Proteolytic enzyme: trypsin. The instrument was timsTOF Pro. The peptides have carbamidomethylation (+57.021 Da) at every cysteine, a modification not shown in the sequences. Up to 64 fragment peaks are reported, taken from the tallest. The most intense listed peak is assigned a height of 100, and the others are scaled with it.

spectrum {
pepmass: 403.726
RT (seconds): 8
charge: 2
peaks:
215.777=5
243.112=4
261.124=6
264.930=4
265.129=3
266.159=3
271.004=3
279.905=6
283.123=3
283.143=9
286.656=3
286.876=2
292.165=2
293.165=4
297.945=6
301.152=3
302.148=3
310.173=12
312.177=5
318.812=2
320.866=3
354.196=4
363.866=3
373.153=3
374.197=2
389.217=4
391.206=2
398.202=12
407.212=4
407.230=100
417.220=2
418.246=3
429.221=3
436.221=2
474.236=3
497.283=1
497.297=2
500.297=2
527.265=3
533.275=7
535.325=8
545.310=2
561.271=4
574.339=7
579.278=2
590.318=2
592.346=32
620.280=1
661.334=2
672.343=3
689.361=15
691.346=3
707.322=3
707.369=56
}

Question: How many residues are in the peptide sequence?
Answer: 7 residues.

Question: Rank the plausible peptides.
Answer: VDGKPYK
Estimated confidence: very strong, 99%

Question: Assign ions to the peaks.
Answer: y3 (407.23); y6 (707.37); y5 (592.35); y6-H2O (689.36); y2 (310.17); internal DGKP (398.20); y4 (535.33); internal PY (261.12); y3-H2O (389.22); y6(2+) (354.20); internal DGK (301.15); y2-H2O (292.17)